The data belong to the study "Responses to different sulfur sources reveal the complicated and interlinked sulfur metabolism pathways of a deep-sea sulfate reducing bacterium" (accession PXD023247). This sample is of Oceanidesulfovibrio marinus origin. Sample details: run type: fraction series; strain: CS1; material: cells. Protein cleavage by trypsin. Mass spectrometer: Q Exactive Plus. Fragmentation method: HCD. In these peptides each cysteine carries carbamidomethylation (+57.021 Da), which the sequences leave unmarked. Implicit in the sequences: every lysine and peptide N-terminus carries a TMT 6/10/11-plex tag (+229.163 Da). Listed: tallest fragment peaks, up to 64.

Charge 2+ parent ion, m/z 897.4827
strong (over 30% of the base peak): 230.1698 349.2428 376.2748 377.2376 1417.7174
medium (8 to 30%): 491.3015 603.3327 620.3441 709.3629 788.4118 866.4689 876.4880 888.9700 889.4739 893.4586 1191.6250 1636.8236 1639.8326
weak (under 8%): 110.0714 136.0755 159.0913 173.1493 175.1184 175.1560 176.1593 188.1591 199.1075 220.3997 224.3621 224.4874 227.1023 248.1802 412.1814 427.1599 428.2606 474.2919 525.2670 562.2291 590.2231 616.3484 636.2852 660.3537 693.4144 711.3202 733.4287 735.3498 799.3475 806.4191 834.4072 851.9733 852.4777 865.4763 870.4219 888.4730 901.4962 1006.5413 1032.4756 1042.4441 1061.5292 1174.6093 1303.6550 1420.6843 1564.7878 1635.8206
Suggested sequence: FPEGQICIEDK - 99%
PTMs: only the fixed ones
Monoisotopic mass: 1792.9435 Da
Mass error: +4.1 ppm
Matched intensity: 74%
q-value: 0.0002
Residues the ladder does not order: none
Fragment ions: [(377.2376, "b1"), (230.1698, "whole tag"), (376.2748, "y1"), (1417.7174, "y10"), (349.2428, "a1"), (709.3629, "y10^2+"), (491.3015, "y2"), (889.4739, "precursor-NH3^2+ iso1"), (893.4586, "y5"), (603.3327, "b3"), (620.3441, "y3"), (888.9700, "precursor-NH3^2+"), (1191.6250, "y8"), (788.4118, "b5"), (1006.5413, "y6"), (733.4287, "y4"), (901.4962, "b6"), (412.1814, "int. PEGQ"), (888.4730, "precursor-H2O^2+"), (227.1023, "int. PE"), (1061.5292, "b7"), (1174.6093, "b8"), (1303.6550, "b9"), (525.2670, "int. PEGQI"), (660.3537, "b4"), (474.2919, "b2"), (199.1075, "int. PE-CO")]